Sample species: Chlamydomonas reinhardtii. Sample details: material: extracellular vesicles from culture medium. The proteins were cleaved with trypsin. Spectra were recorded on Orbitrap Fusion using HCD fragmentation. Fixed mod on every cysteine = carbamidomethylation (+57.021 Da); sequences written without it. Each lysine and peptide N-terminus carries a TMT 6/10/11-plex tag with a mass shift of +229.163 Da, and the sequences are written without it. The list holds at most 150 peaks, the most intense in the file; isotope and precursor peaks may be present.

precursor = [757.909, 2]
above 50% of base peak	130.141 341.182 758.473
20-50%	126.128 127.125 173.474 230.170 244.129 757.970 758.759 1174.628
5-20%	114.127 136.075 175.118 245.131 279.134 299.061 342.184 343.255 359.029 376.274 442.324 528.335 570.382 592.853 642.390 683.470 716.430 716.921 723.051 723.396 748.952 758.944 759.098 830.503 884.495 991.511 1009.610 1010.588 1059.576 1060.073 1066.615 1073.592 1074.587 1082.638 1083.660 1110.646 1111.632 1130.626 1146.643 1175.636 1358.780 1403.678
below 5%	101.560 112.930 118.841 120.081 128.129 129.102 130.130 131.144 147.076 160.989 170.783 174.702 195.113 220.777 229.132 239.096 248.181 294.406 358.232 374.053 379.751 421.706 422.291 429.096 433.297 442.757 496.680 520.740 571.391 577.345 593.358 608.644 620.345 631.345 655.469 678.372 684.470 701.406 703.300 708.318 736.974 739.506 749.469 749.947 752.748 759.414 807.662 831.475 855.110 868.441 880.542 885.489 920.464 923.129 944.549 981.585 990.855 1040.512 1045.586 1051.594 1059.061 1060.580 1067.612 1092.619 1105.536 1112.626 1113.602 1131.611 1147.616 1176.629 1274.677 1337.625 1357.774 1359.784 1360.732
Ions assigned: 126.128 = reporter | 127.125 = reporter | 128.129 = reporter | 130.130 = reporter | 130.141 = reporter | 131.144 = reporter | 147.076 = y1 | 230.170 = cleaved tag | 244.129 = y2 | 245.131 = y2 M+1 | 341.182 = y3 | 342.184 = y3 M+1 | 343.255 = b1 | 442.324 = b2 | 570.382 = b3 | 655.469 = a4 | 683.470 = b4 | 684.470 = b4 M+1 | 830.503 = b5 | 880.542 = b6-CH4SO | 944.549 = b6 | 1073.592 = b7 | 1074.587 = b7 M+1 | 1146.643 = a8 | 1174.628 = b8 | 1175.636 = b8 M+1 | 1176.629 = b8 M+2
Call: LVQLM[+15.9949]NETPPQ
Match confidence: 99%
Mods: oxidation on M5
Elemental formula: C63[13C]4H112N15[15N]O21S
Theoretical neutral mass: 1513.8013 Da
Bond coverage: 10 of 10
Neutral mass: 1513.803 Da